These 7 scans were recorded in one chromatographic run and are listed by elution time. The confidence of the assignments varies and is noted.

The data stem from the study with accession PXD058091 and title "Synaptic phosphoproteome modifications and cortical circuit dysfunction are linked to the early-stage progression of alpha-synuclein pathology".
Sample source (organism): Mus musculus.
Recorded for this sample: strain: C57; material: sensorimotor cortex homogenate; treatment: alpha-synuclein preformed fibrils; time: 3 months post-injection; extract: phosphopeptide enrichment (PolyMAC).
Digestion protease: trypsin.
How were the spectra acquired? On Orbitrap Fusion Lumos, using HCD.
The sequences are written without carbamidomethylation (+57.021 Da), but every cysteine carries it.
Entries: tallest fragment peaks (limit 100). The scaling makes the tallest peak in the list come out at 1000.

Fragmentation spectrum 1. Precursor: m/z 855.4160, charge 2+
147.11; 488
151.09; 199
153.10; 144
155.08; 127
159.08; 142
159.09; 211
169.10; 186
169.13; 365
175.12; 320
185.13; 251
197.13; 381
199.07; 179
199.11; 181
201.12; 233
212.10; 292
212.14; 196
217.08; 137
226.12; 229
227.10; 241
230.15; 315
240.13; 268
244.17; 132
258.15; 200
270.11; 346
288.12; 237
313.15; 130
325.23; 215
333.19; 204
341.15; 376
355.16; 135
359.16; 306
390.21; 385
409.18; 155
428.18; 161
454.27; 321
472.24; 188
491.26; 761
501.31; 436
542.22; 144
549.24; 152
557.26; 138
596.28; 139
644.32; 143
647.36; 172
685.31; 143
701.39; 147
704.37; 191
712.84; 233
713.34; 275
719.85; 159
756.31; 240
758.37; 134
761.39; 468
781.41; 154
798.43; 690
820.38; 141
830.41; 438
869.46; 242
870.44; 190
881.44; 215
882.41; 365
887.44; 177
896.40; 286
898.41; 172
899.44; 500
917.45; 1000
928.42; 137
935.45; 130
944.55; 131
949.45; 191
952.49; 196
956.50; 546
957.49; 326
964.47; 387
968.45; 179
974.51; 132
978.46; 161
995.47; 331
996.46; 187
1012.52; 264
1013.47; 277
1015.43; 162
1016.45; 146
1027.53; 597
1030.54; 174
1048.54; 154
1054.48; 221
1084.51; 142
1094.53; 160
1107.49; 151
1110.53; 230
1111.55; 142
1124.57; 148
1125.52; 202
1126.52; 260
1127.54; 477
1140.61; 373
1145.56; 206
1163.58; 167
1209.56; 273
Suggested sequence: ESAALLASAPMS(ph)PTKR
Confidence in the match: 99%
Taxon: Mus musculus | Observed mass: 1708.817 Da
Fragment assignments: 175.12 = y1, 199.07 = b2-18, 217.08 = b2, 270.11 = b3-18, 288.12 = b3, 341.15 = b4-18, 359.16 = b4, 472.24 = b5, 501.31 = y4, 798.43 = y7-98, 869.46 = y8-98, 896.40 = y7, 956.50 = y9-98, 1027.53 = y10-98, 1054.48 = y9, 1107.49 = y10-18, 1125.52 = y10, 1126.52 = y10 iso1, 1140.61 = y11-98

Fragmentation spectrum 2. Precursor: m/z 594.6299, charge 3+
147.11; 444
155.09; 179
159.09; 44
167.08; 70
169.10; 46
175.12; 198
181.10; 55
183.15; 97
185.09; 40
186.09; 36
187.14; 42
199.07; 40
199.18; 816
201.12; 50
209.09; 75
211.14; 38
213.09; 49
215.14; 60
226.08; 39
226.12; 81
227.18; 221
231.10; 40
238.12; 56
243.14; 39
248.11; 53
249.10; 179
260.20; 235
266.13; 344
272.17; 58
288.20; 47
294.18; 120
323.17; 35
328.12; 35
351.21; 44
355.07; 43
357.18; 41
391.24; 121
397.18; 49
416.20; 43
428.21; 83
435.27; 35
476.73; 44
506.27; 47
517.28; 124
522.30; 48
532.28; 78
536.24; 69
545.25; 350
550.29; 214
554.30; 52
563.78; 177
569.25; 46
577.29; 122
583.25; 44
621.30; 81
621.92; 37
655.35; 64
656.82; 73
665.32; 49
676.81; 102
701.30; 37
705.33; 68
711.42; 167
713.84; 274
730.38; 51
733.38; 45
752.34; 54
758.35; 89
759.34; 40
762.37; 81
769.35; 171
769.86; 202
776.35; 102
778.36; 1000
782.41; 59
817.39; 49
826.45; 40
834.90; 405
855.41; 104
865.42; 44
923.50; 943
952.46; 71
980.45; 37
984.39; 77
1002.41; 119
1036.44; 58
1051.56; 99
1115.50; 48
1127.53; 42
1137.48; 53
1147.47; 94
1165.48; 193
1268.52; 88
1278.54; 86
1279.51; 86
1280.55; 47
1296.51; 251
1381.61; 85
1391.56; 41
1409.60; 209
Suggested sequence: LLENADDREATYMLK
Confidence in the match: 99%
Taxon: Mus musculus | Observed mass: 1780.868 Da
Fragment assignments: 147.11 = y1, 199.18 = a2, 227.18 = b2, 260.20 = y2, 357.18 = internal LEN, 391.24 = y3, 506.27 = y8^2+, 554.30 = y4, 563.78 = y9^2+, 621.30 = y10^2+, 655.35 = y5, 656.82 = y11^2+, 713.84 = y12^2+, 769.35 = y13-18^2+, 769.86 = y13-18^2+ iso1, 778.36 = y13^2+, 834.90 = y14^2+, 1127.53 = b10

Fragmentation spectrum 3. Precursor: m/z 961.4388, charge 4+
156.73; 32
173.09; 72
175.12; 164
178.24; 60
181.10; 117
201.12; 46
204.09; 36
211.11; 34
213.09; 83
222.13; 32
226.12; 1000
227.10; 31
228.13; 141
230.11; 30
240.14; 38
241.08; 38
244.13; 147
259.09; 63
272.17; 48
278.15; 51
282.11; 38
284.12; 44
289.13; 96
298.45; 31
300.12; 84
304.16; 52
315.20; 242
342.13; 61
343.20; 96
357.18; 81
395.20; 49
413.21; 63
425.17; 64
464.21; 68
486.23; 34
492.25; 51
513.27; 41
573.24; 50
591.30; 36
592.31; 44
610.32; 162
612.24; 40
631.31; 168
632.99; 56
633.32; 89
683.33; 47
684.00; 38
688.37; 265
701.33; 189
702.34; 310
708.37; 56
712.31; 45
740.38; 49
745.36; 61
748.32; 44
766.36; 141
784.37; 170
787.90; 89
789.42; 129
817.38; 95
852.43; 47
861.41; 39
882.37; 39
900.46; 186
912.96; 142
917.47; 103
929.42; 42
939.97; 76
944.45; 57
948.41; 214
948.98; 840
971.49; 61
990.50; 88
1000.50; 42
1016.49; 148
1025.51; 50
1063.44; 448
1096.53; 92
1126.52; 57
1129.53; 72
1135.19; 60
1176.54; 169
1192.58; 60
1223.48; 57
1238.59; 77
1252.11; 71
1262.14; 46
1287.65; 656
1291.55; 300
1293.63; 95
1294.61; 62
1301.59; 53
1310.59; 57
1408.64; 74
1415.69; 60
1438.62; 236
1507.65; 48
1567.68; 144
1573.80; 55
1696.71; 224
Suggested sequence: ATAVPDS(ph)LCKTPEDIST(ph)PPEGTKPCLQTPVTSER
Confidence in the match: 50%
Also possible: ATAVPDSLCKT(ph)PEDIST(ph)PPEGTKPCLQTPVTSER, probability 25%; ATAVPDS(ph)LCKT(ph)PEDISTPPEGTKPCLQTPVTSER, probability 5%; ATAVPDSLCKTPEDIS(ph)T(ph)PPEGTKPCLQTPVTSER, probability 5%
Taxon: Mus musculus | Observed mass: 3841.726 Da
Fragment assignments under the best match: 173.09 = b2, 175.12 = y1, 226.12 = b3-18, 244.13 = b3, 284.12 = internal PEG, 304.16 = y2, 315.20 = a4, 342.13 = internal PED, 343.20 = b4, 492.25 = y4, 513.27 = b10-98^2+, 591.30 = y5, 610.32 = internal PPEGTK, 632.99 = y17^3+, 633.32 = y17^3+ iso1, 688.37 = y6, 708.37 = y12^2+, 789.42 = y7, 900.46 = y16^2+, 917.47 = y8, 939.97 = y17-18^2+, 948.98 = y17^2+, 990.50 = y18-98^2+, 1025.51 = b10-98, 1287.65 = y11, 1301.59 = y23-17^2+, 1415.69 = y25-18^2+, 1573.80 = y14
Looks chimeric with: VQEEFDIDMDAPETER [z=2] - 228.13 = b2, 357.18 = b3, 486.23 = b4, 631.31 = y5, 702.34 = y6, 861.41 = b7, 948.41 = y8, 1063.44 = y9, 1291.55 = y11, 1438.62 = y12, 1696.71 = y14

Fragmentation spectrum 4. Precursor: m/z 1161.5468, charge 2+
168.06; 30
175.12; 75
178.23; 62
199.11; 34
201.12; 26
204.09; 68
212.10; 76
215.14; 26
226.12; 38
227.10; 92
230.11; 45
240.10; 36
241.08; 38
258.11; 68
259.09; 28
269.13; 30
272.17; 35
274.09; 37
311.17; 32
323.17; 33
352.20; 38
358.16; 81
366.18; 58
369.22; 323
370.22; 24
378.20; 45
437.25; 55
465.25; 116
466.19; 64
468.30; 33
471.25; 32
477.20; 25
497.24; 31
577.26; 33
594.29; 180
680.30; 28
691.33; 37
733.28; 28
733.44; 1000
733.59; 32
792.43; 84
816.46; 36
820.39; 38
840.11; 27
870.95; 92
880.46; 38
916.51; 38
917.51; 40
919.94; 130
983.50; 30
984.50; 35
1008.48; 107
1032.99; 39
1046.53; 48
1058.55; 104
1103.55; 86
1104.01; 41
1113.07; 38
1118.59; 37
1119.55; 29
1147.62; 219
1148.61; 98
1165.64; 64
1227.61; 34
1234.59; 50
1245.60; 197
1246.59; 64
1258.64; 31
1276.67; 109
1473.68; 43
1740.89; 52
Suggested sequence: QEPEPGPNVEPSFT(ph)PPAVPPR
Confidence in the match: 90%
Also possible: QEPEPGPNVEPS(ph)FTPPAVPPR, probability 10%
Taxon: Mus musculus | Observed mass: 2321.079 Da
Fragment assignments under the best match: 175.12 = y1, 199.11 = internal EP-28, 212.10 = internal PN, 227.10 = internal EP, 230.11 = a2, 240.10 = b2-18, 241.08 = b2-17, 258.11 = b2, 269.13 = internal GPN, 272.17 = y2, 311.17 = internal PNV, 352.20 = y3-17, 366.18 = internal PGPN, 369.22 = y3, 465.25 = internal PGPNV, 466.19 = b4-18, 594.29 = internal PGPNVE, 733.44 = y7, 870.95 = y17-98^2+, 919.94 = y17^2+, 1032.99 = y19^2+, 1147.62 = y11-98, 1245.60 = y11, 1276.67 = y12-98, 1740.89 = y17-98

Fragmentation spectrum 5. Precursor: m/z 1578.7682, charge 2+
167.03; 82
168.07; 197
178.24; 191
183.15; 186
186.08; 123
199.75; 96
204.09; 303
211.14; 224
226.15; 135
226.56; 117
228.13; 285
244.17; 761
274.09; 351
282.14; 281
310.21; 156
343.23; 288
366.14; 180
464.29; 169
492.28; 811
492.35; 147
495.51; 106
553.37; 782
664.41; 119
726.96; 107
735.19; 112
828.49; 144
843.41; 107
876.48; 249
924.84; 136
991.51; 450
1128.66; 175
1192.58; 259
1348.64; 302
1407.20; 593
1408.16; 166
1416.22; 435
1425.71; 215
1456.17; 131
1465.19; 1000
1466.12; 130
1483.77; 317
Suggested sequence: VQPPSPLPSSIDSNSS(ph)PEEATQFQPIVPK
Confidence in the match: 50%
Also possible: VQPPS(ph)PLPSSIDSNSSPEEATQFQPIVPK, probability 10%; VQPPSPLPSSIDSNS(ph)SPEEATQFQPIVPK, probability 10%; VQPPSPLPSSIDS(ph)NSSPEEATQFQPIVPK, probability 5%
Observed mass: 3155.522 Da
Fragment assignments under the best match: 183.15 = internal PL-28, 211.14 = internal PL, 226.15 = y2-18, 228.13 = b2, 244.17 = y2, 282.14 = internal PPS, 310.21 = internal PIV, 343.23 = y3, 492.28 = internal PPSPL, 553.37 = y5, 664.41 = y6-17, 828.49 = y7, 1128.66 = y10, 1408.16 = y26-17^2+, 1416.22 = y27-98^2+, 1456.17 = y27-18^2+, 1465.19 = y27^2+, 1483.77 = y13

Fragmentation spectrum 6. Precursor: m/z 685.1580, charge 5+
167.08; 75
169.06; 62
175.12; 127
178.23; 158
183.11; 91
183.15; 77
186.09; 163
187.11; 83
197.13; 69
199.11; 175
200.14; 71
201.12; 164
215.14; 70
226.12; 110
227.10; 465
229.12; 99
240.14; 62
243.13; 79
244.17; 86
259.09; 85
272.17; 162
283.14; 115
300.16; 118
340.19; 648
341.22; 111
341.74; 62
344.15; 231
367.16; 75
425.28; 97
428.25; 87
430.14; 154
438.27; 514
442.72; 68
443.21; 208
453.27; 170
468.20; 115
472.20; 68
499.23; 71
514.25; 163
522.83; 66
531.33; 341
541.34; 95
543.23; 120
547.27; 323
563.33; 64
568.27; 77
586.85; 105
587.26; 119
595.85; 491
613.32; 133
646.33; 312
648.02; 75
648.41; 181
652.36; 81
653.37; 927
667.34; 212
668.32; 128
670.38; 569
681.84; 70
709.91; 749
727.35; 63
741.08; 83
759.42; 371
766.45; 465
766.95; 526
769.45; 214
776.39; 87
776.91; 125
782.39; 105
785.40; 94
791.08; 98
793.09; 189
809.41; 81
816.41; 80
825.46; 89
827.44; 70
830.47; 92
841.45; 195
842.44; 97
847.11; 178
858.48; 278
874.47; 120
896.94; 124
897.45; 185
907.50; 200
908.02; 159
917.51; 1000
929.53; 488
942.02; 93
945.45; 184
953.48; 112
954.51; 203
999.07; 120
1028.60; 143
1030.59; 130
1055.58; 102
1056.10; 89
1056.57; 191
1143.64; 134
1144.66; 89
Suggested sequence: KIGELEVGQMENIS(ph)PGQIIDEPIRPVNIPR
Confidence in the match: 99%
Taxon: Mus musculus | Observed mass: 3420.754 Da
Fragment assignments: 175.12 = y1, 272.17 = y2, 283.14 = internal PGQ, 300.16 = internal IGE, 340.19 = internal EPI, 428.25 = b4, 522.83 = y9-17^2+, 531.33 = y9^2+, 541.34 = b5, 586.85 = y10-18^2+, 595.85 = y10^2+, 652.36 = b6-18, 653.37 = y11^2+, 670.38 = b6, 709.91 = y12^2+, 766.45 = y13^2+, 766.95 = y13^2+ iso1, 769.45 = b7, 830.47 = y14^2+, 896.94 = b17-98^2+, 897.45 = b17-98^2+ iso1, 907.50 = y16^2+, 942.02 = y17-98^2+, 953.48 = b18-98^2+, 954.51 = b9, 1055.58 = y19-98^2+

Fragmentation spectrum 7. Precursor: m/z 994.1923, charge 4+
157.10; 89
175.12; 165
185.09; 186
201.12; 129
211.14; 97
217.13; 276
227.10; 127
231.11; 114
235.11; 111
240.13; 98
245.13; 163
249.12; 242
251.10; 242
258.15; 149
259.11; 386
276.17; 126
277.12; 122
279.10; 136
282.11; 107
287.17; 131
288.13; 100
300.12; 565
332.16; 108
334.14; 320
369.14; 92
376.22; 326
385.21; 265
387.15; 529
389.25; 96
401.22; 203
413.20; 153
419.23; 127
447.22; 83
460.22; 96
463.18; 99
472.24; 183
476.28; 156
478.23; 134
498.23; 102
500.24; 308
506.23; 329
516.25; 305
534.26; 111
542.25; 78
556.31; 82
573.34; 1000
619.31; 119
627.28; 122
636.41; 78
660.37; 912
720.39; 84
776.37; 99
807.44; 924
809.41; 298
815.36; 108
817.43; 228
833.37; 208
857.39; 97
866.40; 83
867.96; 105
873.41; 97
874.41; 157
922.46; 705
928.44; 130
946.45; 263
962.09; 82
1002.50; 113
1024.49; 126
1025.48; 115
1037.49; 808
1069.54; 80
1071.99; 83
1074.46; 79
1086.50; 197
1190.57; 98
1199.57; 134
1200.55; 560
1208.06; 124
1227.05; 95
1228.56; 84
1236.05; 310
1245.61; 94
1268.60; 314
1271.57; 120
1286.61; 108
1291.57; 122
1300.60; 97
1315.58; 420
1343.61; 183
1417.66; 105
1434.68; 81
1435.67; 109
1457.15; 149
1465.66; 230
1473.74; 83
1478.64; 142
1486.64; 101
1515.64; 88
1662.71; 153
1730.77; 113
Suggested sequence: EFGISPSDIPFSQGGGSRPDLS(ph)PSYDYDDFSPSITR
Confidence in the match: 75%
Also possible: EFGISPSDIPFSQGGGS(ph)RPDLSPSYDYDDFSPSITR, probability 20%
Taxon: Mus musculus | Observed mass: 3972.740 Da
Fragment assignments under the best match: 157.10 = internal SP-28, 175.12 = y1, 185.09 = internal SP, 201.12 = internal IS, 211.14 = internal IP, 217.13 = internal PF-28, 235.11 = internal FS, 240.13 = internal GIS-18, 245.13 = internal PF, 249.12 = a2, 251.10 = internal SY, 258.15 = internal GIS, 259.11 = b2-18, 276.17 = y2, 277.12 = b2, 279.10 = internal YD, 282.11 = internal PSD-18, 287.17 = y5^2+, 300.12 = internal PSD, 332.16 = internal PFS, 334.14 = b3, 385.21 = internal ISPS, 387.15 = internal SPSD, 389.25 = y3, 413.20 = internal PSDI, 447.22 = b4, 460.22 = internal PFSQ, 463.18 = internal PSYD, 476.28 = y4, 516.25 = b5-18, 534.26 = b5, 556.31 = y5-17, 573.34 = y5, 660.37 = y6, 807.44 = y7, 815.36 = b8-18, 833.37 = b8, 922.46 = y8, 928.44 = b9-18, 946.45 = b9, 1037.49 = y9, 1190.57 = b11, 1199.57 = b24-98^2+, 1200.55 = y10, 1236.05 = y23-98^2+, 1315.58 = y11, 1343.61 = y25-98^2+, 1465.66 = y27-98^2+, 1478.64 = y12